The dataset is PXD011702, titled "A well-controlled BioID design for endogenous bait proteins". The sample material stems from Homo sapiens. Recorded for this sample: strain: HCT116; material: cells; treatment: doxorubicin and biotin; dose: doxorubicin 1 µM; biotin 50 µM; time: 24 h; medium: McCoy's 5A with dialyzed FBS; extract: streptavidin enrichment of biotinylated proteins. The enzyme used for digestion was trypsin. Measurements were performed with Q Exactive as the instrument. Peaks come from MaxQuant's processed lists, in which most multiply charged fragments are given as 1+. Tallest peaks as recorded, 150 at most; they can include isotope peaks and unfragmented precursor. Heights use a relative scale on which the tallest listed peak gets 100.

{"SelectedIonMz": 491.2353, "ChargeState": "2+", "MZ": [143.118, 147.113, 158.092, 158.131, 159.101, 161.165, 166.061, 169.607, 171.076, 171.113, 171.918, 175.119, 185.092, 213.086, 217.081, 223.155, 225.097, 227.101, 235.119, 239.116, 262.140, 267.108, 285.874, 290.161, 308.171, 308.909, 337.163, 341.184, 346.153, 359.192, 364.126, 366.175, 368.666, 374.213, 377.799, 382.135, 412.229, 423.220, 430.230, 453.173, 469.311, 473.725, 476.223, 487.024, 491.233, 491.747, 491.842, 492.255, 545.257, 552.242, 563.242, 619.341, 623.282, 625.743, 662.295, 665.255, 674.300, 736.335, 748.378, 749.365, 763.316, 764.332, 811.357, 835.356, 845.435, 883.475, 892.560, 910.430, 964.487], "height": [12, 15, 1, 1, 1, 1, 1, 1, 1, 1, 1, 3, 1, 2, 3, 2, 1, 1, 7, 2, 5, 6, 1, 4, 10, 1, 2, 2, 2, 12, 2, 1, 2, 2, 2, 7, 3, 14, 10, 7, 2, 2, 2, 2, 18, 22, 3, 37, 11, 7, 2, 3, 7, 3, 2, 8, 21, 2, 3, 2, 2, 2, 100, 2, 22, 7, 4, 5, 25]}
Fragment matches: 143.118 (a2) | 147.113 (y1) | 171.113 (b2) | 185.092 (int PD-CO) | 213.086 (int PD) | 239.116 (int HE-CO) | 262.140 (y2) | 267.108 (int HE) | 290.161 (b3-H2O) | 308.171 (b3) | 341.184 (y3-H2O) | 359.192 (y3) | 364.126 (int HED-H2O) | 366.175 (int VHE) | 382.135 (int HED) | 430.230 (y4) | 453.173 (int HEDA) | 491.233 (precursor++) | 545.257 (y5) | 552.242 (b5) | 623.282 (b6) | 674.300 (y6) | 811.357 (y7) | 835.356 (b8) | 910.430 (y8)
Possible peptides:
- AVHEDAPDK (prob. 99%)
Modified residues: none | Chemical formula: C41H64N12O16 | Bonds covered: 8 of 8 | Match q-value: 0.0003 | Peptide ends: one end was not made by the enzyme | Order not fixed by the main ion series: none